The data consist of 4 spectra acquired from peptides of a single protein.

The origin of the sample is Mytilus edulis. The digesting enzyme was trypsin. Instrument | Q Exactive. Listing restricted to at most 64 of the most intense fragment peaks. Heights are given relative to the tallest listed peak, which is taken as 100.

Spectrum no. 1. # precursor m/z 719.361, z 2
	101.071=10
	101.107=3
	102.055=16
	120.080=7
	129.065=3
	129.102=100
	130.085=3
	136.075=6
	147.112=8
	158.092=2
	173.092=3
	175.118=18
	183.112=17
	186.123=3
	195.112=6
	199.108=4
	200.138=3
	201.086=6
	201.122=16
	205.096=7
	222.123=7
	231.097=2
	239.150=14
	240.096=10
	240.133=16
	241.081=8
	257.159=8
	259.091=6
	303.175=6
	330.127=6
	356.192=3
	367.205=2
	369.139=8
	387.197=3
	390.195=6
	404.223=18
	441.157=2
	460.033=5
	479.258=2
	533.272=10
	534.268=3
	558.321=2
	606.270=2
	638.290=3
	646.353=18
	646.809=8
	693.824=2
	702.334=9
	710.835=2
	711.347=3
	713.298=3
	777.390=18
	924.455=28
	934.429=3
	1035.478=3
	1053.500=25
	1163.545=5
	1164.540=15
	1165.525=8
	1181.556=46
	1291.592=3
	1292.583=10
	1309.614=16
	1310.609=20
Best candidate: KQQEFMLETQR
Chance of being right: 99%
Annotated peaks:
- 175.118: y1
- 303.175: y2
- 404.223: y3
- 646.353: y5
- 777.390: y6
- 924.455: y7
- 1053.500: y8
- 1181.556: y9
- 1309.614: y10
- 257.159: b2
- 158.092: y1-NH3
- 387.197: y3-NH3
- 1035.478: y8-H2O
- 1163.545: y9-H2O
- 1164.540: y9-NH3
- 1292.583: y10-NH3
- 239.150: b2-H2O
- 240.133: b2-NH3
- 367.205: b3-H2O
- 101.107: a1
- 231.097: internal-ET
- 101.071: immonium Q
- 102.055: immonium E
- 120.080: immonium F
- 1310.609: y10 13C

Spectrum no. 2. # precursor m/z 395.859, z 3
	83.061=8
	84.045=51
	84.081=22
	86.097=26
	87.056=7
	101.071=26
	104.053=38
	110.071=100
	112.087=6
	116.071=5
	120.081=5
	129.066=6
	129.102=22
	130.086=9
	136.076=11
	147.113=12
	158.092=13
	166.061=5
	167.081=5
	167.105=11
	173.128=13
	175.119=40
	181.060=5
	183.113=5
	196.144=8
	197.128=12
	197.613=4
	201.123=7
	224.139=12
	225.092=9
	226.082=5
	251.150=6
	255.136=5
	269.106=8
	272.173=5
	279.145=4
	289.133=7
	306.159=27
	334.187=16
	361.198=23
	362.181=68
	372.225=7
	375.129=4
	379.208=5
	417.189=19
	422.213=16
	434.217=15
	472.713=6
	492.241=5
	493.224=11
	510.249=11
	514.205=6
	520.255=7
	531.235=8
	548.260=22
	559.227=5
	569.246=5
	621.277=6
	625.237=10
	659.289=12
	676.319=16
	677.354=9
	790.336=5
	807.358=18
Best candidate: QIHMQNQMR
Chance of being right: 99%
Annotated peaks:
- 175.119: y1
- 306.159: y2
- 434.217: y3
- 548.260: y4
- 676.319: y5
- 807.358: y6
- 472.713: y7²⁺
- 379.208: b3
- 510.249: b4
- 158.092: y1-NH3
- 289.133: y2-NH3
- 417.189: y3-NH3
- 531.235: y4-NH3
- 659.289: y5-NH3
- 790.336: y6-NH3
- 224.139: b2-H2O
- 361.198: b3-H2O
- 362.181: b3-NH3
- 492.241: b4-H2O
- 493.224: b4-NH3
- 621.277: b5-NH3
- 101.071: a1
- 251.150: internal-IH
- 269.106: internal-HM
- 84.045: immonium Q-NH3
- 86.097: immonium L/I
- 87.056: immonium N
- 104.053: immonium M
- 110.071: immonium H
- 112.087: immonium R-NH3

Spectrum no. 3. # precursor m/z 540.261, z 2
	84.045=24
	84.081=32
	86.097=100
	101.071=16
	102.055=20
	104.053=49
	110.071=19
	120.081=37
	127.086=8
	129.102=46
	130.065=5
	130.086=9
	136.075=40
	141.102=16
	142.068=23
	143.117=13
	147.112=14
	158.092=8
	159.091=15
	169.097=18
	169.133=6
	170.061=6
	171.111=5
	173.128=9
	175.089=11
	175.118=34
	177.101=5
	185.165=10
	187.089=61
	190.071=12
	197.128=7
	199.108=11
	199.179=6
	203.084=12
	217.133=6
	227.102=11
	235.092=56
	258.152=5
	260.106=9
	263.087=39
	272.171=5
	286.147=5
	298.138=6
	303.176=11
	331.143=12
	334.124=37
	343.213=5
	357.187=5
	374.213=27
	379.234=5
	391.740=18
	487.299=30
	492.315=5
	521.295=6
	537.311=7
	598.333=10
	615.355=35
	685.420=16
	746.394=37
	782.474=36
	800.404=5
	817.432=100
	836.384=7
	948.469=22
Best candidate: MMAMQIAGAR
Chance of being right: 99%
Annotated peaks:
- 175.118: y1
- 303.176: y3
- 374.213: y4
- 487.299: y5
- 615.355: y6
- 746.394: y7
- 817.432: y8
- 948.469: y9
- 263.087: b2
- 334.124: b3
- 158.092: y1-NH3
- 286.147: y3-NH3
- 357.187: y4-NH3
- 598.333: y6-NH3
- 800.404: y8-NH3
- 235.092: a2
- 175.089: internal-MA-CO
- 203.084: internal-MA
- 260.106: internal-MQ
- 331.143: internal-AMQ
- 84.045: immonium Q-NH3
- 86.097: immonium L/I
- 101.071: immonium Q
- 104.053: immonium M

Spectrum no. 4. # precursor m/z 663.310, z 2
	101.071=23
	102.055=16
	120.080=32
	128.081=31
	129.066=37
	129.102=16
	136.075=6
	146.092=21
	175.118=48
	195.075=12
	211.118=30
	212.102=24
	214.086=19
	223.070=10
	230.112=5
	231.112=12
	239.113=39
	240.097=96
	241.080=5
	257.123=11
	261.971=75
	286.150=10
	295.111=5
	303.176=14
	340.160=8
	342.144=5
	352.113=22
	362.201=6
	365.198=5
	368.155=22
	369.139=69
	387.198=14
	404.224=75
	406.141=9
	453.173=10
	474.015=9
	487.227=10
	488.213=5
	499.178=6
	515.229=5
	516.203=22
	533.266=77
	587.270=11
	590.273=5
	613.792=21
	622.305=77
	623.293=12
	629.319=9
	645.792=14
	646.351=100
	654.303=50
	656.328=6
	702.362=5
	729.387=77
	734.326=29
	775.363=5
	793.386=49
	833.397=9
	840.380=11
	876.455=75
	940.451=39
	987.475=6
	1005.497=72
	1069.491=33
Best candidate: QQEFM(+15.99)LETQR
Chance of being right: 99%
Annotated peaks:
- 175.118: y1
- 303.176: y2
- 404.224: y3
- 533.266: y4
- 646.351: y5
- 793.386: y6
- 940.451: y7
- 1069.491: y8
- 257.123: b2
- 286.150: y2-NH3
- 387.198: y3-NH3
- 629.319: y5-NH3
- 729.387: y6-CH4SO
- 876.455: y7-CH4SO
- 1005.497: y8-CH4SO
- 590.273: y9-H2O²⁺
- 239.113: b2-H2O
- 240.097: b2-NH3
- 368.155: b3-H2O
- 369.139: b3-NH3
- 516.203: b4-NH3
- 101.071: a1
- 654.303: parent-H2O²⁺
- 212.102: internal-TQ-H2O
- 230.112: internal-TQ
- 295.111: internal-FM(+15.99)
- 102.055: immonium E
- 120.080: immonium F

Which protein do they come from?
Plasminogen receptor (KT) (MEDL_8679, A0A8S3QFW2).

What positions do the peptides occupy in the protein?
KQQEFMLETQR (15-25), QQEFMLETQR (16-25), QIHMQNQMR (31-39), MMAMQIAGAR (42-51).

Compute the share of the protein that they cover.
Together they cover 30 out of 153 residues (20%).